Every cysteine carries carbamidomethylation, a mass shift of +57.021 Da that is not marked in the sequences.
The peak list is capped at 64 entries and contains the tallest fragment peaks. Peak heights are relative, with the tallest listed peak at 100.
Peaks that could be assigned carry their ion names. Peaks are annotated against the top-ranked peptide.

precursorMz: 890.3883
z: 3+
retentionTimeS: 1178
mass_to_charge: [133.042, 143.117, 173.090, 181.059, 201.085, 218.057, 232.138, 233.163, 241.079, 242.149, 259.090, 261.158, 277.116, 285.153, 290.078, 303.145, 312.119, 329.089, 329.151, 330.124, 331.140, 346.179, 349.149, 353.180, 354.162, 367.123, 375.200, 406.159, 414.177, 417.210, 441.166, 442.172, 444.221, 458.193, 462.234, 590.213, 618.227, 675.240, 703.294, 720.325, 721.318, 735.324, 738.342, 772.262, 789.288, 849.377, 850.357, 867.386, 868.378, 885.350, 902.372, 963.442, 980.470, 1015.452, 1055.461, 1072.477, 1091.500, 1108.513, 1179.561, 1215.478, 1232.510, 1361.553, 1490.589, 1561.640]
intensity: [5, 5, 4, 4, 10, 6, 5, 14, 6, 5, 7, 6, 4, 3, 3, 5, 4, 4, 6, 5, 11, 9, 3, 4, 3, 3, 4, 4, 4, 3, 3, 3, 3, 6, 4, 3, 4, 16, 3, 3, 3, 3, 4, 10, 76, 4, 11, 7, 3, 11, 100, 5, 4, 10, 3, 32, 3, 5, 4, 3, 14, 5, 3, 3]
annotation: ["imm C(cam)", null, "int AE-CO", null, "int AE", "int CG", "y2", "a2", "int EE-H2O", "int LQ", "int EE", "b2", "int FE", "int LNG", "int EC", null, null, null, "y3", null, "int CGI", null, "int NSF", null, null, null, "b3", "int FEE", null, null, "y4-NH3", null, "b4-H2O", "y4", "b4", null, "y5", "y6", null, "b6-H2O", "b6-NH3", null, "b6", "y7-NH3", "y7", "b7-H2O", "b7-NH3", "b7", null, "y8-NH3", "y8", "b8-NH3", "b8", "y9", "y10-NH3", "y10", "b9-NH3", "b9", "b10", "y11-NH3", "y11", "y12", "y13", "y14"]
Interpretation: FLNSFEELQAEECGILNGCEN[Ammonia-loss]GR
How sure: leaning
Measured neutral mass: 2668.143 Da

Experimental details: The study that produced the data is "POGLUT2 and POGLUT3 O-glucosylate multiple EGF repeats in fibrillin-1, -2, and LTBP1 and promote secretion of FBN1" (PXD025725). Species sampled: Homo sapiens. Sample conditions: strain: HEK293T; material: recombinant protein purified from conditioned medium; genotype: wild type; protein: LTBP1. The digestion used trypsin. Mass spectrometer: Q Exactive. Fragmentation method: HCD.